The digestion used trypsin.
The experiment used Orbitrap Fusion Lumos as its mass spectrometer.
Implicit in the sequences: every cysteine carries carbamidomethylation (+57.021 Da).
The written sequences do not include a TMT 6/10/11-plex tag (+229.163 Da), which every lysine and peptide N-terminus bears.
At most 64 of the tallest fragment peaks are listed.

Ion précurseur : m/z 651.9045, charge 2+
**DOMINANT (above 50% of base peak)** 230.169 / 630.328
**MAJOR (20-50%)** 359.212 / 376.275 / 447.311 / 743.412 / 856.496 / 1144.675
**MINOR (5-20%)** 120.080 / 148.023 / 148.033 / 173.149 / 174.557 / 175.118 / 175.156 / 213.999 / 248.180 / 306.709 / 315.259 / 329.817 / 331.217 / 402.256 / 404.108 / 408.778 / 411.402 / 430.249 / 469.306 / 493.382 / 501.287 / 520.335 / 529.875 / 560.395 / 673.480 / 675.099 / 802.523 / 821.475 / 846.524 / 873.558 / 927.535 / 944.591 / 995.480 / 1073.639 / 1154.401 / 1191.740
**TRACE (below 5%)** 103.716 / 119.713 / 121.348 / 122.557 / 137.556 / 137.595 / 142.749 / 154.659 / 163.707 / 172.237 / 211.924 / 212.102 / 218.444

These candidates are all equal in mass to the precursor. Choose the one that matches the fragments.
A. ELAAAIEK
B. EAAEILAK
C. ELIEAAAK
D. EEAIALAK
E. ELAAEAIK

B fits best.

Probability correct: 99%
Assignments: {"230.169": "intact tag", "630.328": "b4", "743.412": "b5", "856.496": "b6", "359.212": "b1", "376.275": "y1", "447.311": "y2", "673.480": "y4", "944.591": "y7", "430.249": "b2", "331.217": "a1", "501.287": "b3", "873.558": "y6", "560.395": "y3", "927.535": "b7", "402.256": "a2", "802.523": "y5"}